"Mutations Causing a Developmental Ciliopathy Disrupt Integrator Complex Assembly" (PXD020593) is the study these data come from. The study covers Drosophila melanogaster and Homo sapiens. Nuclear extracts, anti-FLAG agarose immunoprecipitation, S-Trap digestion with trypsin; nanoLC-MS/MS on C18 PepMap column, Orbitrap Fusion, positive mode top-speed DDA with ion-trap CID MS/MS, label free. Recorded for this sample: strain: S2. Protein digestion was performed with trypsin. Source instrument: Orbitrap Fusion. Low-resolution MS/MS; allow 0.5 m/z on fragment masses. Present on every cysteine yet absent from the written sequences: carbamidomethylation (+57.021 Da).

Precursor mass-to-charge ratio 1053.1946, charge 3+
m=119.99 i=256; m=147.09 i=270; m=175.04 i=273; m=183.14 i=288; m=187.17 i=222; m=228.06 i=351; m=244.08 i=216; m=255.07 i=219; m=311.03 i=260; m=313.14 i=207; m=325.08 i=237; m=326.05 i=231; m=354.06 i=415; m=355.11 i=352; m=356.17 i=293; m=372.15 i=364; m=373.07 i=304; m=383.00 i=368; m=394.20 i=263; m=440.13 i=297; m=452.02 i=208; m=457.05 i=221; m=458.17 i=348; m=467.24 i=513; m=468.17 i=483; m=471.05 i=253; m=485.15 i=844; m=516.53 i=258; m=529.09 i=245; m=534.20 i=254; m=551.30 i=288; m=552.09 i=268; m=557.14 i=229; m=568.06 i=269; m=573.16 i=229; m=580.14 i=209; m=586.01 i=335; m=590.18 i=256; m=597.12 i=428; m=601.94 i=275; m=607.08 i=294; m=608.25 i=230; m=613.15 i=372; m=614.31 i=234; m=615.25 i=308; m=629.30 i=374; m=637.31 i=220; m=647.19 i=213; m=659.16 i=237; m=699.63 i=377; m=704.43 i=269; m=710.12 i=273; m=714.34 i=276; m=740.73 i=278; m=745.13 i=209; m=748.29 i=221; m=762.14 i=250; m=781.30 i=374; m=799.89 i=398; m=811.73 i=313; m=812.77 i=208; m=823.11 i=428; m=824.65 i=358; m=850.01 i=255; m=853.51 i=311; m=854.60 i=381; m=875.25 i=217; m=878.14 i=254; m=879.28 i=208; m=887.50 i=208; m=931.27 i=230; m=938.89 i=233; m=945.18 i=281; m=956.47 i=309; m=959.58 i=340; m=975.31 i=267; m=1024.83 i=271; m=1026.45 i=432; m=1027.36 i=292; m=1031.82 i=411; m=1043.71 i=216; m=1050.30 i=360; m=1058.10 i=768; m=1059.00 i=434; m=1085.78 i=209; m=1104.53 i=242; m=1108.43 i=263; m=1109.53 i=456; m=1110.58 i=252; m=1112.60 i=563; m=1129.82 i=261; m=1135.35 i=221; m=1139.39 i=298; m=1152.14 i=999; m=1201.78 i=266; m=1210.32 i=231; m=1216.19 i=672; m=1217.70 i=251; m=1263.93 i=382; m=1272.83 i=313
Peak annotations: 147.09 y1, 823.11 y15 2+, 887.50 y16 2+, 1058.10 y19 2+, 1108.43 y20 2+, 1152.14 y21 2+, 1216.19 y23 2+, 1272.83 y24 2+, 372.15 b4, 485.15 b5, 1112.60 b22 2+, 1217.70 b24-H2O 2+, 187.17 b2 or y3 2+, 119.99 immonium F
Best hit: EGANLELGASTPLMEASQEGHTDLVSFLLK
Estimated confidence: secure, 99%
Calculated mass: 3156.5649 Da
Mass error: -0.9 ppm
Bond coverage: 11 of 29